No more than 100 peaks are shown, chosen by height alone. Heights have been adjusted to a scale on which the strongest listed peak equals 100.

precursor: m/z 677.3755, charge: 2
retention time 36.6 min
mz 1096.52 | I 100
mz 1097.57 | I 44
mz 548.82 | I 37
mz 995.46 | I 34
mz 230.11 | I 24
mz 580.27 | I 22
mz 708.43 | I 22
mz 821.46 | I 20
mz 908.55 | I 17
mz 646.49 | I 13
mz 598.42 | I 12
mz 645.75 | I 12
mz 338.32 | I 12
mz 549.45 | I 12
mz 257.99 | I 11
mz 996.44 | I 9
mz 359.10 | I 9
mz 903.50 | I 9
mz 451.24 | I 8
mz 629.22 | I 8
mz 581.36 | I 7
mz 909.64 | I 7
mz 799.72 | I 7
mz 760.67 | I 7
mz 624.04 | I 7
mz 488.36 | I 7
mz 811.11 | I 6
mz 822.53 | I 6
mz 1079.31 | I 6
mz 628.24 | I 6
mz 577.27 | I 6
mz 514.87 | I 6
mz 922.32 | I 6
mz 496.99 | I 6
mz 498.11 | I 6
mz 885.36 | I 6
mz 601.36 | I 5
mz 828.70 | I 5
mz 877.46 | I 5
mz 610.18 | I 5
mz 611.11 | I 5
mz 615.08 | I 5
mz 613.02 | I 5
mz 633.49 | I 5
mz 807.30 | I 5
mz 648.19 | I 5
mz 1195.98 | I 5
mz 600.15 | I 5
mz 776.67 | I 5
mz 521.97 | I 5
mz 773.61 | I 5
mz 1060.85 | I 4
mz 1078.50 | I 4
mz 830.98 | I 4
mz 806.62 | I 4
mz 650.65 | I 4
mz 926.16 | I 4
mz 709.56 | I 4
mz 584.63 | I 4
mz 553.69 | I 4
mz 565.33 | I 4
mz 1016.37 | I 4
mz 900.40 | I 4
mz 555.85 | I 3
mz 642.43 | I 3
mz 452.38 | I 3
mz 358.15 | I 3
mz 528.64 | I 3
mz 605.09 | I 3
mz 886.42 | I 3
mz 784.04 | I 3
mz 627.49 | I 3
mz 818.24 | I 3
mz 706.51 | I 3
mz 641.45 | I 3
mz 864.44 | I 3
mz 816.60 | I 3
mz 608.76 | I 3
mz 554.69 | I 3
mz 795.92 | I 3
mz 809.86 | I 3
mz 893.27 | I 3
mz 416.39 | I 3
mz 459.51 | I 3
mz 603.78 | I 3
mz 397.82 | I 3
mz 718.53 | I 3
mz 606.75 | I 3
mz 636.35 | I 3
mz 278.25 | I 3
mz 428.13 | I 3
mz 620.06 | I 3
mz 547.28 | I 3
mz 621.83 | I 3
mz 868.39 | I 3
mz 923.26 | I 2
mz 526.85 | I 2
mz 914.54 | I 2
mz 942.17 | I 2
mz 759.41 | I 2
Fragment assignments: 338.32 y2 +YR, 451.24 y3 +L, 580.27 y4 +E, 708.43 y5 +K, 821.46 y6 +L, 908.55 y7 +S, 995.46 y8 +S, 1096.52 y9 +T, 548.82 y9++, 598.42 y10++ +V, 257.99 b2 +[+57.0215]-TV, 359.10 b3 +T, 646.49 b6 +SSL, 903.50 b8 +KE, 428.13 b4-H2O, 628.24 b6-H2O, 885.36 b8-H2O, 230.11 a2, 452.38 y3 M+1, 581.36 y4 M+1, 709.56 y5 M+1, 822.53 y6 M+1, 909.64 y7 M+1, 996.44 y8 M+1, 1097.57 y9 M+1
Peptide: [+57.0215]-TVTSSLKELYR, probability 0.80
Observed mass: 1352.736 Da

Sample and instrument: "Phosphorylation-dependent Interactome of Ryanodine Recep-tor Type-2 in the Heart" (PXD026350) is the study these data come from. In terms of species, the sample is from Mus musculus. Conditions of this sample: material: heart ventricle lysate. Digestion: trypsin. Measured on LTQ Orbitrap Discovery (CID). Low-resolution MS/MS; allow 0.5 m/z on fragment masses.